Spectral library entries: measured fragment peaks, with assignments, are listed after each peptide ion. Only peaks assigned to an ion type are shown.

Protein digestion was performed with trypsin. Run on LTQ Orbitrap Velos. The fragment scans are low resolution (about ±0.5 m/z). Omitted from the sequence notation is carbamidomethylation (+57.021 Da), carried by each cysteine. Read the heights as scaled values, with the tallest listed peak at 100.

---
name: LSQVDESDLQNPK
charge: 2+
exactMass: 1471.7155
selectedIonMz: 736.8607
peakList:
  244.16: 15  # y2
  329.16: 15  # b3
  358.23: 38  # y3
  428.25: 19  # b4
  486.28: 30  # y4
  543.27: 24  # b5
  599.36: 23  # y5
  636.99: 51  # y11^2
  654.42: 14  # b6-18
  671.44: 81  # y12-18^2
  672.45: 82  # b6
  673.38: 26  # b6+i
  680.57: 24  # y12^2
  714.44: 40  # y6
  715.47: 21  # y6+i
  801.42: 53  # y7
  802.42: 20  # y7+i
  874.34: 11  # b8
  930.43: 40  # y8
  931.41: 18  # y8+i
  987.44: 14  # b9
  1045.44: 100  # y9
  1046.46: 48  # y9+i
  1115.51: 35  # b10
  1116.47: 19  # b10+i
  1144.50: 38  # y10
  1145.51: 21  # y10+i
  1229.52: 31  # b11
  1230.49: 21  # b11+i
Probability: 99%

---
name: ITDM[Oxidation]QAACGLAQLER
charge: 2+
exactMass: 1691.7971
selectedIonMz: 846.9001
peakList:
  304.17: 14  # y2
  417.27: 37  # y3
  527.29: 15  # y4-18
  545.32: 60  # y4
  546.27: 19  # y4+i
  588.31: 19  # b5-17
  605.26: 16  # b5
  616.36: 87  # y5
  617.32: 30  # y5+i
  676.33: 24  # b6
  682.55: 15  # y12^2
  729.41: 30  # y6
  730.48: 17  # y6+i
  739.74: 21  # y13^2
  786.48: 79  # y7
  787.47: 32  # y7+i
  790.32: 14  # y14^2
  907.37: 16  # b8
  946.43: 100  # y8
  947.47: 39  # y8+i
  1017.50: 85  # y9
  1018.48: 44  # y9+i
  1077.41: 39  # b10
  1078.49: 18  # b10+i
  1088.55: 57  # y10
  1089.56: 24  # y10+i
  1148.47: 25  # b11
  1149.49: 15  # b11+i
  1216.61: 20  # y11
  1276.50: 25  # b12
  1389.64: 13  # b13
  1518.55: 17  # b14
  1519.60: 14  # b14+i
Probability: 99%

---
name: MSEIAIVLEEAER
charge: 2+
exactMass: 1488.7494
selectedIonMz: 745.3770
peakList:
  304.15: 16  # y2
  375.25: 20  # y3
  504.27: 57  # y4
  514.26: 17  # b5-18
  532.32: 26  # b5
  615.33: 17  # y5-18
  627.40: 22  # b6-18 or y11-18^2
  633.33: 90  # y5
  634.36: 17  # y5+i
  645.37: 53  # b6
  839.44: 16  # b8-18
  845.44: 100  # y7
  846.46: 34  # y7+i
  857.48: 59  # b8
  858.46: 15  # b8+i
  958.54: 64  # y8
  959.54: 19  # y8+i
  1029.54: 46  # y9
  1030.56: 18  # y9+i
  1115.53: 14  # b10
  1186.65: 24  # b11
  1315.68: 16  # b12
Probability: 99%